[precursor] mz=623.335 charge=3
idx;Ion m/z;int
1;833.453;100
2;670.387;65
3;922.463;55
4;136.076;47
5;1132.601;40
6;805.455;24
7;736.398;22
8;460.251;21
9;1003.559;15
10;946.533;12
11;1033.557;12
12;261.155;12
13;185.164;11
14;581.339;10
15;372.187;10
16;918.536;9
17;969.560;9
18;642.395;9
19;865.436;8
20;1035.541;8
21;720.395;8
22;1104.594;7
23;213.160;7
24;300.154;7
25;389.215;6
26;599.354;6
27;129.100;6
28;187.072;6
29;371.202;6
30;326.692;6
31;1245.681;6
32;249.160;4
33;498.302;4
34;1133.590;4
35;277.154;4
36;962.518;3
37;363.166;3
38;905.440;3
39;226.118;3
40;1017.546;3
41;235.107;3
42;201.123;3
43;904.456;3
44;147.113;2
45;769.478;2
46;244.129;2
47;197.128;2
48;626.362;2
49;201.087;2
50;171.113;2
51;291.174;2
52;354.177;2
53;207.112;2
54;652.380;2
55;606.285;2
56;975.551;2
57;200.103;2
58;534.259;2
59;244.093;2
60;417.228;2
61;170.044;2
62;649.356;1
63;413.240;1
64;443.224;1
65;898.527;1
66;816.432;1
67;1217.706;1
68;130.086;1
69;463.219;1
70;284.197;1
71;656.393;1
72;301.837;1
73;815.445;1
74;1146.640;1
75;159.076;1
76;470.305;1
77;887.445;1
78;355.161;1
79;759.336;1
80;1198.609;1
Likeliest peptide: RDLITAYLGEIYAQNK (confidence 99%)
Formula: C84H134N22O26; Calculated monoisotopic mass: 1866.9840 Da; Intensity explained: 84%; Protein match: Vacuolar protein sorting-associated protein (SMACR_09548, A0A8S8ZY54); Protein positions: 1252-1267; Protein's organism: Sordaria macrospora; Precursor neutral mass: 1866.983 Da
Fragment ions: 147.113 [y1], 261.155 [y2], 389.215 [y3], 460.251 [y4], 736.398 [y6], 865.436 [y7], 922.463 [y8], 1035.541 [y9], 1198.609 [y10], 498.302 [b4], 599.354 [b5], 670.387 [b6], 833.453 [b7], 417.228 [b7 2+], 946.533 [b8], 1003.559 [b9], 1132.601 [b10], 1245.681 [b11], 130.086 [y1-NH3], 244.129 [y2-NH3], 371.202 [y3-H2O], 372.187 [y3-NH3], 443.224 [y4-NH3], 606.285 [y5-NH3], 904.456 [y8-H2O], 905.440 [y8-NH3], 581.339 [b5-H2O], 291.174 [b5-H2O 2+], 652.380 [b6-H2O], 326.692 [b6-H2O 2+], 815.445 [b7-H2O], 470.305 [a4], 642.395 [a6], 805.455 [a7], 918.536 [a8], 159.076 [internal GE-CO], 171.113 [internal LG], 187.072 [internal GE], 200.103 [internal AQ], 207.112 [internal AY-CO], 235.107 [internal AY], 249.160 [internal YL-CO], 277.154 [internal YL], 300.154 [internal LGE], 363.166 [internal YAQ], 413.240 [internal LGEI], 463.219 [internal YLGE], 136.076 [imm Y]

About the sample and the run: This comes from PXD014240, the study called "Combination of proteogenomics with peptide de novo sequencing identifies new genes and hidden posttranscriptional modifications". The sample under study is from Sordaria macrospora. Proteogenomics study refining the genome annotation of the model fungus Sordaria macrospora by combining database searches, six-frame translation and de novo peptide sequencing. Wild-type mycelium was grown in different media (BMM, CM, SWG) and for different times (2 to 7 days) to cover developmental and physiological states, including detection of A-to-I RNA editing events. Sample details: strain: R19027 (wild type); genotype: wild type; genome: PRJNA391581; material: mycelium; time: 7 days; medium: BMM liquid medium; method: trypsin digestion, pH 8. Enzyme used for proteolysis: trypsin.